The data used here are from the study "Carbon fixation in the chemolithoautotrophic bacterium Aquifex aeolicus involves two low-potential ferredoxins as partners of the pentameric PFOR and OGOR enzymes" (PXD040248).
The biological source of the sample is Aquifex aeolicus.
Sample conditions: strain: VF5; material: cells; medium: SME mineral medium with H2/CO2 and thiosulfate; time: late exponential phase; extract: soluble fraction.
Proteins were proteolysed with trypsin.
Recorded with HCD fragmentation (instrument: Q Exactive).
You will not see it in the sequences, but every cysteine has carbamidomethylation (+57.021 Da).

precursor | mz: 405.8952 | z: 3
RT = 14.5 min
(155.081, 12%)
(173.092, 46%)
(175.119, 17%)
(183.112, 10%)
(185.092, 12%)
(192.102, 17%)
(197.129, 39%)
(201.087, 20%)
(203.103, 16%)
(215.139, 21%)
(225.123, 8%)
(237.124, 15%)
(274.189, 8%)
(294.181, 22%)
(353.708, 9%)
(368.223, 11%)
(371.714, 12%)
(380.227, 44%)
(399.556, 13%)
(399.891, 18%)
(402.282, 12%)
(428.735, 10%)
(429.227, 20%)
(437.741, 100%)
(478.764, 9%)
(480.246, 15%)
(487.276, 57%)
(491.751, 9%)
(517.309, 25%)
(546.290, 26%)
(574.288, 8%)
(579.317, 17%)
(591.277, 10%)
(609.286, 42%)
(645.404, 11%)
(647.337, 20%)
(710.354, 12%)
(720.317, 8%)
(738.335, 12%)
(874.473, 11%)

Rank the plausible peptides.
ELVDNKDKVR
P(correct): 99%

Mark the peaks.
437.741 y_7++
487.276 y_8++
380.227 y_6++
517.309 y_4
215.139 a_2
429.227 y_7-NH3++
399.891 p-H2O+++
175.119 y_1
402.282 y_3
371.714 y_6-NH3++
645.404 y_5
874.473 y_7
428.735 y_7-H2O++
478.764 y_8-NH3++
225.123 b_2-H2O
274.189 y_2

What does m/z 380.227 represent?
The ion observed at m/z 380.227 is y_6++. It represents the last 6 residues (NKDKVR), charge 2+.

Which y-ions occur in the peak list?
y1, y2, y3, y4, y5, y6, y7 and y8.